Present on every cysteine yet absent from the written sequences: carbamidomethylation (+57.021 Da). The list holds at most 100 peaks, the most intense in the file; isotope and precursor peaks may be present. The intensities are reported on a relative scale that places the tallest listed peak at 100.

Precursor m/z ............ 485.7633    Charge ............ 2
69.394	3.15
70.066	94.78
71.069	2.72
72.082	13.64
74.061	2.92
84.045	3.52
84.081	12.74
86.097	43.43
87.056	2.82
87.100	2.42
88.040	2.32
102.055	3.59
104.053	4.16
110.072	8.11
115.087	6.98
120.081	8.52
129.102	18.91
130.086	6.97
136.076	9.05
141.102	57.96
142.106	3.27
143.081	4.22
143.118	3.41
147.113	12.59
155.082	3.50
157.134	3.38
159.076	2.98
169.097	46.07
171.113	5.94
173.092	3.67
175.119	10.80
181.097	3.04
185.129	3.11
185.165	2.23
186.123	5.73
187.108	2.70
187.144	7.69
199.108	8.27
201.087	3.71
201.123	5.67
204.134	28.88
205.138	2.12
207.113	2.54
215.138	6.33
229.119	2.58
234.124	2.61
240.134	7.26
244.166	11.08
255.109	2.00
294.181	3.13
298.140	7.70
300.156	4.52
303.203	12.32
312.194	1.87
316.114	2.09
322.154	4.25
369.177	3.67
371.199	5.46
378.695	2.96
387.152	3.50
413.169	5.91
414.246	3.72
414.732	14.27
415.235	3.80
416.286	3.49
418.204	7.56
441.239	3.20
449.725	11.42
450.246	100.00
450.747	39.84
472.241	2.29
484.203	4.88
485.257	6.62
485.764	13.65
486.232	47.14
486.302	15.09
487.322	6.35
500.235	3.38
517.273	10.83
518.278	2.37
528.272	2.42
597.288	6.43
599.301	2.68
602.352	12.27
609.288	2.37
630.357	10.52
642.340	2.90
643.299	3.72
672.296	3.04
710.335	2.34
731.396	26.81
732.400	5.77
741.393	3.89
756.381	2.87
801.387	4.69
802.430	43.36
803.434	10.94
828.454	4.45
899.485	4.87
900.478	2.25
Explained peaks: 147.113 = y1 | 204.134 = y2 | 303.203 = y3 | 416.286 = y4 | 244.166 = y5^2 | 602.352 = y6 | 731.396 = y7 | 802.430 = y8 | 899.485 = y9 | 450.246 = y9^2 | 169.097 = b2 | 240.134 = b3 | 369.177 = b4 | 129.102 = y1-18 | 130.086 = y1-17 | 186.123 = y2-18 | 187.108 = y2-17 | 441.239 = y9-18^2 | 141.102 = a2 | 485.764 = parent^2 | 157.134 = int. AI-28 | 173.092 = int. AE-28 | 185.129 = int. AI | 201.087 = int. AE | 298.140 = int. PAE | 300.156 = int. DAI | 316.114 = int. AED | 387.152 = int. AEDA | 413.169 = int. PAED | 484.203 = int. PAEDA | 597.288 = int. PAEDAI | 70.066 = immonium P | 72.082 = immonium V | 84.045 = immonium E-18 | 84.081 = immonium K-17 | 86.097 = immonium L/I | 88.040 = immonium D | 102.055 = immonium E | 71.069 = immonium P+i | 87.100 = immonium L/I+i | 142.106 = a2+i | 205.138 = y2+i | 450.747 = y9^2+i | 732.400 = y7+i | 803.434 = y8+i
Putative peptide: APAEDAIVGK, probability 0.99
Modifications: none; Error: -1.1 ppm; Cleavages seen: 9 of 9; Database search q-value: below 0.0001; Measured neutral mass: 969.512 Da; Residues the ladder does not order: none

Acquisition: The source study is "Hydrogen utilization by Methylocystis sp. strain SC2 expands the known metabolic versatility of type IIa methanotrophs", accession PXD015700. Sample from Methylocystis hydrogenophila. Conditions of this sample: strain: SC2; material: cells. The proteins underwent trypsin digestion. Source instrument: Q Exactive.